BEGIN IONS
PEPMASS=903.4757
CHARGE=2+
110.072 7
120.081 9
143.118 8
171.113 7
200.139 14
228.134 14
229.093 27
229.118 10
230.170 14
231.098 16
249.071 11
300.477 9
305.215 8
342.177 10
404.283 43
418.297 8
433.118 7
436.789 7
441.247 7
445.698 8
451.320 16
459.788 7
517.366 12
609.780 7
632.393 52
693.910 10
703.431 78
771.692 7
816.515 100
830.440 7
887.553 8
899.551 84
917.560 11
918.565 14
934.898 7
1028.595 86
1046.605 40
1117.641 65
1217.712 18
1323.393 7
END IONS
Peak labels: 143.118 (AV-CO internal), 171.113 (AV internal), 200.139 (NL-CO internal), 228.134 (NL internal), 229.093 (NN internal), 229.118 (ID internal), 231.098 (TE internal), 249.071 (y2), 305.215 (whole tag), 342.177 (NNL internal), 404.283 (b1), 441.247 (VNNL internal), 517.366 (b2), 632.393 (b3), 703.431 (b4), 816.515 (b5), 899.551 (b6-H2O), 917.560 (b6), 1028.595 (b7-H2O), 1046.605 (b7), 1117.641 (b8)
Ranked matches:
#1 [TMTpro]-VIDALTEAVNNLDD [secure]
PTMs: a TMTpro tag on the N-terminus
Error: -0.6 ppm
Matched intensity: 80%
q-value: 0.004
Protein: Hemoglobin subunit alpha-A-like (LOC103065867, A0A9F2MWP2)
Organism: Python bivittatus
Termini: one end was not made by the enzyme

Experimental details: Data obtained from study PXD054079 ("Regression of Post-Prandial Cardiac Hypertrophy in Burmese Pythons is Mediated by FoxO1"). The sample under study is from Python bivittatus. Experimental condition: material: heart ventricle tissue; mixed: pooled feeding timepoints (TMT multiplex). Peptides were generated by digestion with trypsin. The instrument used was Q Exactive HF-X. The software merged each recognised isotope cluster into one peak at charge 1.